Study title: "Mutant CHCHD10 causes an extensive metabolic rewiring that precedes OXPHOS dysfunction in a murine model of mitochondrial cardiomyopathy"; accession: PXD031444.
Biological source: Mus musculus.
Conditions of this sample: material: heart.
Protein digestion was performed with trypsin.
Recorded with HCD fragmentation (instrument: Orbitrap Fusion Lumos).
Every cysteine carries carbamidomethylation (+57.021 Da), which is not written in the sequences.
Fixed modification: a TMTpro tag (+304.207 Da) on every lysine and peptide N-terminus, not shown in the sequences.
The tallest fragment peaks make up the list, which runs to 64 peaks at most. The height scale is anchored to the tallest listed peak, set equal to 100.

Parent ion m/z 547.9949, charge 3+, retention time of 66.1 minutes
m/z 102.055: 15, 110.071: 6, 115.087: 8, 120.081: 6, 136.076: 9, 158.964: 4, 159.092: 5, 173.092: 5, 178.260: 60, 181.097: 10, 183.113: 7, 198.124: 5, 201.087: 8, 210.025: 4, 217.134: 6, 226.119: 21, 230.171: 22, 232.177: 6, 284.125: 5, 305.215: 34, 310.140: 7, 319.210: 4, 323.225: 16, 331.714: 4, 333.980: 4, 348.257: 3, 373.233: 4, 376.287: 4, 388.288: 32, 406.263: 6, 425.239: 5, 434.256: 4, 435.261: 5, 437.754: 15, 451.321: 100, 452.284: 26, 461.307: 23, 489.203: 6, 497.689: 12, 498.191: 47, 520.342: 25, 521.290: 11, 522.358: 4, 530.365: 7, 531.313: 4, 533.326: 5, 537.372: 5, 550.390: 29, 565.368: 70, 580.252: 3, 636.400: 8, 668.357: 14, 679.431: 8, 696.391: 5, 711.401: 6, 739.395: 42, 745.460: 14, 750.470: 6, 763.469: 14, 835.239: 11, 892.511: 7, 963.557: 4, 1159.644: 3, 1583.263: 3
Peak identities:
| m/z | ion |
|---|---|
| 451.321 | y1 +K |
| 550.390 | y2 +V |
| 679.431 | y3 +E |
| 750.470 | y4 +A |
| 452.284 | b1 +F |
| 565.368 | b2 +L |
| 763.469 | b4 +PT |
| 892.511 | b5 +E |
| 963.557 | b6 +A |
| 745.460 | b4-H2O |
| 537.372 | a2 |
| 102.055 | Imm-E |
| 120.081 | Imm-F |
| 305.215 | cleaved tag |
Matches:
- FLPTEAEVK, probability 99%
Modified residues: only the fixed ones
Theoretical neutral mass: 1640.9635 Da
Precursor error: -0.4 ppm
Share of listed intensity explained: 38%
Bonds covered: 7 of 8
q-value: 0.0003
Species: Mus musculus
Neutral mass: 1640.963 Da